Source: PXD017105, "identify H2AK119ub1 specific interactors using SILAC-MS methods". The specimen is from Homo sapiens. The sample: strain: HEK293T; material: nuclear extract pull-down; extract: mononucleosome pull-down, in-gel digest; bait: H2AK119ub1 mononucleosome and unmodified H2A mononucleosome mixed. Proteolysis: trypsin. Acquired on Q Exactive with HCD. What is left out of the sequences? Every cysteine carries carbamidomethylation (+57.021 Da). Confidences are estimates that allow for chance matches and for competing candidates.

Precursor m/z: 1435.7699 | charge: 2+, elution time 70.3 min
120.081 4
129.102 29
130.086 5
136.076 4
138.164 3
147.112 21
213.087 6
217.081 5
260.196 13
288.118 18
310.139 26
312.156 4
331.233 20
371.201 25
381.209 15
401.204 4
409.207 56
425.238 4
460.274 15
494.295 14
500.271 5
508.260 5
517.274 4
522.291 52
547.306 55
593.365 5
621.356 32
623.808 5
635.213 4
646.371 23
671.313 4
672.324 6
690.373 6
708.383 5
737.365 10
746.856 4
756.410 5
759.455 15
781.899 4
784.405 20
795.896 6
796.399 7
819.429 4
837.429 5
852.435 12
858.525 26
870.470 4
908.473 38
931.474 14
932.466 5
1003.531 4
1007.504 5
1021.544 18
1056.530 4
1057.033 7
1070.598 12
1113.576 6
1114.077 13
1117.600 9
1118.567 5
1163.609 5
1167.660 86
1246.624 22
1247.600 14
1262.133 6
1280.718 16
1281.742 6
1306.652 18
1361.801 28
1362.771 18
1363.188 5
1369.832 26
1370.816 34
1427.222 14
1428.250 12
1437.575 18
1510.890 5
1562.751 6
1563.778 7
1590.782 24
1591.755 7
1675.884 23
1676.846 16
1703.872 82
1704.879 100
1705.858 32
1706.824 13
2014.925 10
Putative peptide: VRDHYIFSVESTGVLPPDVLVSEAIK 0.99
Modifications: none; Theoretical neutral mass: 2869.5226 Da; Error: +0.9 ppm; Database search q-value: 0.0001; Protein: DNA-directed RNA polymerases I and III subunit RPAC1 (POLR1C, O15160); Protein positions: 302-327; Precursor neutral mass: 2869.525 Da; Order taken from the database: V1-D3, S8-E10, S11-V14, P17-D18
Annotated peaks: y1 at 147.112; y2 at 260.196; y3 at 331.233; y4 at 460.274; y5 at 547.306; y6 at 646.371; y7 at 759.455; y8 at 858.525; y10 at 1070.598; y11 at 1167.660; b3 at 371.201; b4 at 508.260; b5 at 671.313; b6 at 784.405; b7 at 931.474; b10 at 1246.624; b14 at 1590.782; b14^2 at 795.896; b15 at 1703.872; b15^2 at 852.435; b19^2 at 1056.530; y1-H2O at 129.102; y1-NH3 at 130.086; y13-H2O at 1361.801; y13-NH3 at 1362.771; b13-H2O^2 at 737.365; b23-NH3^2 at 1262.133; a6 at 756.410; internal-PD at 213.087; internal-ES at 217.081; internal-SEA at 288.118; internal-PPD at 310.139; internal-PDV at 312.156; internal-SEAI at 401.204; internal-PPDV at 409.207; internal-PDVL at 425.238; internal-PPDVL at 522.291; internal-PPDVLV at 621.356; imm(F) at 120.081; imm(Y) at 136.076; b14^2+i at 796.399; b19^2+i at 1057.033; b15+i at 1704.879